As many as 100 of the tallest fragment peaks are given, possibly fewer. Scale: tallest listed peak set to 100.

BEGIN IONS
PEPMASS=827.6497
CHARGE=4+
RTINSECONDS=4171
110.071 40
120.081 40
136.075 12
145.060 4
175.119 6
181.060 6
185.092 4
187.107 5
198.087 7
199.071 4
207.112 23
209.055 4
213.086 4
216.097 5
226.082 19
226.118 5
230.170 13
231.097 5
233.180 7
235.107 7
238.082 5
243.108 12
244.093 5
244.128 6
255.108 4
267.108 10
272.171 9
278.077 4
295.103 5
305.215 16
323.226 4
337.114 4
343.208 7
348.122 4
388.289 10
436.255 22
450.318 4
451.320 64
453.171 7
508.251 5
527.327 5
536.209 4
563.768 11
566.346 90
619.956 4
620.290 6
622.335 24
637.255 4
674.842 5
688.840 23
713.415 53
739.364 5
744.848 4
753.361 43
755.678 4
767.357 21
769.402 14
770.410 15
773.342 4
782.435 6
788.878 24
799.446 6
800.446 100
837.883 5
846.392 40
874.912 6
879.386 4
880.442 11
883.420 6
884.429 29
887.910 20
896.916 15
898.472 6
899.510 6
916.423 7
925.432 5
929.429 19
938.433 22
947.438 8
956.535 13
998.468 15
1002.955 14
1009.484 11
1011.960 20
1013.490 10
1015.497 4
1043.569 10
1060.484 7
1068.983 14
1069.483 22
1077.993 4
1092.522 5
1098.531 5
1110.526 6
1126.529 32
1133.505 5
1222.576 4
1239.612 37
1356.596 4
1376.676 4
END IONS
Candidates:
1. [+304.2071]-MWFDNQIHEADTTENQSGVSFDK[+304.2071] (confidence 99%)
Chemical formula: C132[13C]14H217N33[15N]4O48S
Monoisotopic mass: 3306.5749 Da
Mass error: -1.6 ppm
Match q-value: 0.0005
From protein: Sodium/potassium-transporting ATPase subunit alpha-1 (ATP1A1, P05023)
Species: Homo sapiens
Termini: one end was not made by the enzyme
Residues the ladder does not order: none
Assigned peaks:
451.320: y1
566.346: y2
713.415: y3
800.446: y4
899.510: y5
956.535: y6
1043.569: y7
436.255: b1
622.335: b2
769.402: b3
884.429: b4
998.468: b5
1126.529: b6
1239.612: b7
1376.676: b8
688.840: b8++
753.361: b9++
788.878: b10++
846.392: b11++
896.916: b12++
947.438: b13++
1011.960: b14++
1068.983: b15++
782.435: y4-H2O
1222.576: b7-NH3
744.848: b9-NH3++
837.883: b11-NH3++
887.910: b12-H2O++
938.433: b13-H2O++
1002.955: b14-H2O++
1098.531: a6
145.060: internal-SG
187.107: internal-VS
198.087: internal-QS-H2O
207.112: internal-SF-CO
213.086: internal-TE-H2O
216.097: internal-QS
226.082: internal-EN-H2O
226.118: internal-SGV-H2O
231.097: internal-TE
235.107: internal-SF
243.108: internal-NQ
244.093: internal-EN
244.128: internal-SGV
267.108: internal-HE
453.171: internal-HEAD
508.251: internal-QIHE
110.071: H immonium
120.081: F immonium
305.215: cleaved tag
1069.483: b15++ isotope

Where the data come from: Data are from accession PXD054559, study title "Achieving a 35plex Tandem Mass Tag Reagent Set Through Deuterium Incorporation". Taxonomy: Homo sapiens. Conditions of this sample: material: cells. Cleaved with trypsin. Fragmented using HCD.